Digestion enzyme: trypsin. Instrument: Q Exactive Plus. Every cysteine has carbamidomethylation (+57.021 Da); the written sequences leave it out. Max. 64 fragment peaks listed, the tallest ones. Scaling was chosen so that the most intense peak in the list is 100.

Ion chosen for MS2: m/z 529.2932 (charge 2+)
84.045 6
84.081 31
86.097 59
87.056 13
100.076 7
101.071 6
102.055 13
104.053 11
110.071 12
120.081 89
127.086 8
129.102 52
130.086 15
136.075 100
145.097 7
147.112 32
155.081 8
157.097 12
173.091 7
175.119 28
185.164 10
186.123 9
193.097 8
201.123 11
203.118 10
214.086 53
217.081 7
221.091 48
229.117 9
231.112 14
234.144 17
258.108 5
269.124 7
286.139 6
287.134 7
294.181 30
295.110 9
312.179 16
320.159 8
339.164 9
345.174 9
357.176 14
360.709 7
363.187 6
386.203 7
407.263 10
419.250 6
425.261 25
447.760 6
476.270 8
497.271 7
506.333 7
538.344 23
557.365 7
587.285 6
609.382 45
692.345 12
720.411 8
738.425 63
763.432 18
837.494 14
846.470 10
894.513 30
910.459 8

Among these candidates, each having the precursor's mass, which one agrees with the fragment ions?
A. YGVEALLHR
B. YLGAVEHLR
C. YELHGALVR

Final answer: A, YGVEALLHR. Matched b and y fragment ions: 12 for A, 4 for B and 3 for C.

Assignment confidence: very high, 99%
Fragment ions:
mz,ion
136.08,imm. Y
738.43,y6
86.10,imm. L/I
129.10,internal-GV-CO
221.09,b2
609.38,y5
894.51,y8
175.12,y1
425.26,y3
538.34,y4
312.18,y2
357.18,internal-GVEA
837.49,y7
102.06,imm. E
157.10,internal-GV
110.07,imm. H
201.12,internal-VE-CO
229.12,internal-VE
320.16,b3
720.41,y6-H2O
193.10,a2
360.71,y6-H2O^2+
286.14,internal-GVE
84.05,imm. E-H2O
447.76,y8^2+
419.25,y7^2+
Looks chimeric with: ATNVVMNYSEIESK (3+, m/z 528.92): y1 147.11, b2 173.09, y2 234.14, b3 287.13, y3 363.19, b4 386.20, y4 476.27, y6 692.35